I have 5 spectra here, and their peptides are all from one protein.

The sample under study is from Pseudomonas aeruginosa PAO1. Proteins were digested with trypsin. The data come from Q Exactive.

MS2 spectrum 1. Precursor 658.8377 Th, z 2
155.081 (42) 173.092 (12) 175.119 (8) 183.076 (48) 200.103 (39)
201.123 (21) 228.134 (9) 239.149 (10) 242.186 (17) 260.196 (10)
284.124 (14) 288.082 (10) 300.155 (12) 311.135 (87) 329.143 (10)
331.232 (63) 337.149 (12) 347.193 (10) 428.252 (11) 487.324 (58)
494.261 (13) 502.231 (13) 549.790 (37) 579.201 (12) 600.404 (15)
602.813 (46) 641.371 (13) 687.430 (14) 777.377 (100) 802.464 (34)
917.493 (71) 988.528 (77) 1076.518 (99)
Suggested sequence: EAQADDSIGVALK (99%)
Identified fragments:
173.092  a2
183.076  b2-H2O
200.103  int. AQ
201.123  int. SI
228.134  int. GVA
260.196  y2
311.135  b3-H2O
329.143  b3
331.232  y3
487.324  y5
549.790  y11-H2O^2
600.404  y6
687.430  y7
802.464  y8
917.493  y9
988.528  y10
Another precursor seems to contribute: LKGELPADFAEK (2+), giving b2 242.186, y3 347.193, b4 428.252, y4 494.261, y7 777.377, y10 1076.518

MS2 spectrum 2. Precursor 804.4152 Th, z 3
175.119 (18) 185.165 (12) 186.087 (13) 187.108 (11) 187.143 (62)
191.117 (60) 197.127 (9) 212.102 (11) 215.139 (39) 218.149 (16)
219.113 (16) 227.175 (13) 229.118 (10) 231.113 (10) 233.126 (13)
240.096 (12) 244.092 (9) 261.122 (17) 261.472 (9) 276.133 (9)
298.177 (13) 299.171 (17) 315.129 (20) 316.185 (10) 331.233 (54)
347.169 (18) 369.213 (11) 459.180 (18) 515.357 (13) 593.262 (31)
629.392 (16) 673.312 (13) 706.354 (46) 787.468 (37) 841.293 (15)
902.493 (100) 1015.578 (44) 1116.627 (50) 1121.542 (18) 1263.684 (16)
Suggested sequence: AFGGPYIANEQFTLDSANAILAK (99%)
Identified fragments:
186.087  int. AN
187.143  int. TL-CO
191.117  a2
197.127  int. TL-H2O
212.102  int. GGP
215.139  int. TL
218.149  y2
219.113  b2
227.175  int. IL
229.118  int. LD
233.126  int. PY-CO
244.092  int. NE
261.122  int. PY
276.133  b3
299.171  int. IAN
315.129  int. ANE
331.233  y3
515.357  y5
593.262  b6
629.392  y6
706.354  b7
787.468  y8
902.493  y9
1015.578  y10
1116.627  y11
1263.684  y12

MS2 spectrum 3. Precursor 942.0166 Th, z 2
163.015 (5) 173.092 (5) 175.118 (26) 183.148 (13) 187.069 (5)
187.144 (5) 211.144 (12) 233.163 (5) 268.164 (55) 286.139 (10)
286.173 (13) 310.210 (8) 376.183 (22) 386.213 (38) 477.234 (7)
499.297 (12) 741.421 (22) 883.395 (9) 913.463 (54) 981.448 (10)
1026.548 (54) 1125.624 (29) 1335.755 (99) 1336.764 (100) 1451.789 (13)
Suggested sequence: ATLFDPIVLGDLELPNR (99%)
Identified fragments:
173.092  b2
175.118  y1
183.148  int. PI-CO
211.144  int. PI
268.164  b3-H2O
286.139  int. LGD
286.173  b3
310.210  int. PIV
376.183  int. LFD
386.213  y3
477.234  int. TLFD
499.297  y4
741.421  y6
913.463  y8
1026.548  y9
1125.624  y10
1335.755  y12
1336.764  y12 iso1

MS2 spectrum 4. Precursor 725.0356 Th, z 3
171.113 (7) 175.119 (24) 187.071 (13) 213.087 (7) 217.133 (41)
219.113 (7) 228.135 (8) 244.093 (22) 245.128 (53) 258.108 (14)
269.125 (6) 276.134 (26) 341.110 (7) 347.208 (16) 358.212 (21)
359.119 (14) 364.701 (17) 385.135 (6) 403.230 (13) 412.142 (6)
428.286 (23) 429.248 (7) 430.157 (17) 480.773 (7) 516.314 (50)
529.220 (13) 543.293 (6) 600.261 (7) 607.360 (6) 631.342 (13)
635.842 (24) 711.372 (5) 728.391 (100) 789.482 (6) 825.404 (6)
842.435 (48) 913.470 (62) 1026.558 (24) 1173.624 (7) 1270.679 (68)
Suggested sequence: GDADAVAFGVPFIANPDLVER (99%)
Identified fragments:
171.113  int. AV
175.119  y1
187.071  int. DA
213.087  int. PD
217.133  int. PF-CO
219.113  int. AF
244.093  b3
245.128  int. PF
258.108  int. ADA
276.134  int. AFG
341.110  b4-H2O
358.212  int. PFI
359.119  b4
364.701  y6^2
403.230  y3
412.142  b5-H2O
429.248  int. PFIA
430.157  b5
516.314  y4
529.220  b6
543.293  int. PFIAN
600.261  b7
631.342  y5
635.842  y11^2
711.372  y6-NH3
728.391  y6
825.404  y7-NH3
842.435  y7
913.470  y8
1026.558  y9
1173.624  y10
1270.679  y11

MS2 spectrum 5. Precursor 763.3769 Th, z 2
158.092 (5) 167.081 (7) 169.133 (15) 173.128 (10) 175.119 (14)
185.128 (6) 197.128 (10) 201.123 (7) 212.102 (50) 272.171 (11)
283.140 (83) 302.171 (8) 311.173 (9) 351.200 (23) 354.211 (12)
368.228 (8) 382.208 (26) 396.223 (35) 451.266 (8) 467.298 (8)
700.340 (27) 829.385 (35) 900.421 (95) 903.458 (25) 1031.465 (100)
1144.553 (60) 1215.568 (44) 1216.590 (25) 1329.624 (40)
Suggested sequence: VPNALMAEYYAQR (99%)
Identified fragments:
158.092  y1-NH3
169.133  a2
175.119  y1
185.128  int. AL
197.128  b2
212.102  int. PN
283.140  int. PNA
311.173  b3
354.211  a4
382.208  b4
396.223  int. PNAL
700.340  y5
829.385  y6
900.421  y7
1031.465  y8
1144.553  y9
1329.624  y11

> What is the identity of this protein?
Xenobiotic reductase (xenB, Q9HW45).

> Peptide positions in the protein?
ATLFDPIVLGDLELPNR (2-18), VPNALMAEYYAQR (34-46), EAQADDSIGVALK (263-275), AFGGPYIANEQFTLDSANAILAK (277-299), GDADAVAFGVPFIANPDLVER (300-320).

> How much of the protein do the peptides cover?
The coverage comes to 87 of 350 residues, or 25%.